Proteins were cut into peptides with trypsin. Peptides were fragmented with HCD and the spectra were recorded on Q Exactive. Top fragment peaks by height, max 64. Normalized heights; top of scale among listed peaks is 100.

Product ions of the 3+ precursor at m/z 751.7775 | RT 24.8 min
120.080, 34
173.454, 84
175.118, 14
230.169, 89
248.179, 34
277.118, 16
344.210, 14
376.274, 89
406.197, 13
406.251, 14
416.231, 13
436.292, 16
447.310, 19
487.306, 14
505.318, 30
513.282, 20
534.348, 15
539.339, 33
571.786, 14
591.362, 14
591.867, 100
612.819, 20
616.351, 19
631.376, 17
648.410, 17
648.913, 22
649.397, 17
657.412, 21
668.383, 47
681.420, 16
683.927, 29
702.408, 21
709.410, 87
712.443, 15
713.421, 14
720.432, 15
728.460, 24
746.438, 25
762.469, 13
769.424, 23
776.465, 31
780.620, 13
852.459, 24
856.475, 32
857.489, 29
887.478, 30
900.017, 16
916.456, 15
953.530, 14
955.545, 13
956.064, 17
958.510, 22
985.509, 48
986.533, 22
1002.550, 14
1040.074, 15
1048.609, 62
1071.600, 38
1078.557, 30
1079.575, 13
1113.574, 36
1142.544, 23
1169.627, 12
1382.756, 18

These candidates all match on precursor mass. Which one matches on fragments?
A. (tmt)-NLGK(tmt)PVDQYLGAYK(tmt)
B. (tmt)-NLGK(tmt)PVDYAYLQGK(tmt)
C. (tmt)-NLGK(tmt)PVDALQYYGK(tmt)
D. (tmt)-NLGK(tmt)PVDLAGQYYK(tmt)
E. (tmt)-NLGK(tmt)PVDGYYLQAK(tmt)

(tmt)-NLGK(tmt)PVDLAGQYYK(tmt), labeled D. b and y ions matched in the spectrum: 9 for A, 8 for B, 10 for C, 16 for D and 9 for E.

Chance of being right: 99%
Peak assignments: {"376.274": "y1", "539.339": "y2", "702.408": "y3", "887.478": "y5", "958.510": "y6", "1071.600": "y7", "1382.756": "y10", "955.545": "y13++", "344.210": "b1", "436.292": "b4++", "534.348": "b6++", "591.867": "b7++", "648.410": "b8++", "683.927": "b9++", "712.443": "b10++", "776.465": "b11++", "1169.627": "y8-NH3", "230.169": "cleaved tag", "648.913": "b8++ iso1"}
Likely also present: (tmt)-EGPPVFEQPEM(ox)TYEK(tmt), charge 3, m/z 752.38; its peaks: b2 416.231, y2 505.318, y3 668.383, b5 709.410, y4 769.424, b6 856.475, b8 1113.574